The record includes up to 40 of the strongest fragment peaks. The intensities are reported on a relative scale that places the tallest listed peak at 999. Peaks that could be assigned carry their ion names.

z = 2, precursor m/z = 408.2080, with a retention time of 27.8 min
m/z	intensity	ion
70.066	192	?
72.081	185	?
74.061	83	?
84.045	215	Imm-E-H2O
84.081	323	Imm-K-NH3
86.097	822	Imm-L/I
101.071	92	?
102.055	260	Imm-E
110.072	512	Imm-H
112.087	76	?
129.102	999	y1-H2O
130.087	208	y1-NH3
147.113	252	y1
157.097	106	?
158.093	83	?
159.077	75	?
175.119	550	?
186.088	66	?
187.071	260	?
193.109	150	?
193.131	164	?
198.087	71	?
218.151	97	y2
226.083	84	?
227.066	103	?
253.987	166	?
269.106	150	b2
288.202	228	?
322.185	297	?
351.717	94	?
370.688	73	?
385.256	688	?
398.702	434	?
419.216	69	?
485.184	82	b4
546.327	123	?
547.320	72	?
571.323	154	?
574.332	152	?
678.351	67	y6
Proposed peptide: HMSELAK (0.98)
Chemical formula: C34H58N10O11S
Monoisotopic mass: 814.4007 Da
Precursor error: +0.9 ppm
Intensity explained: 45%
Bond coverage: 5 of 6
Precursor neutral mass: 814.401 Da
Residues whose order the peaks leave open: S3-E4

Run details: Sample source (organism): Pseudomonas aeruginosa PAO1. The study asks how Pseudomonas aeruginosa changes its proteome when it senses siderophores made by other microbes (xenosiderophores). PAO1 was grown under iron starvation with or without different xenosiderophores, and cell lysates were analysed by shotgun proteomics in biological triplicates. Experimental condition: strain: PAO1; material: cell lysate; medium: iron-starvation medium. The protease used was trypsin. For these measurements the instrument was Q Exactive.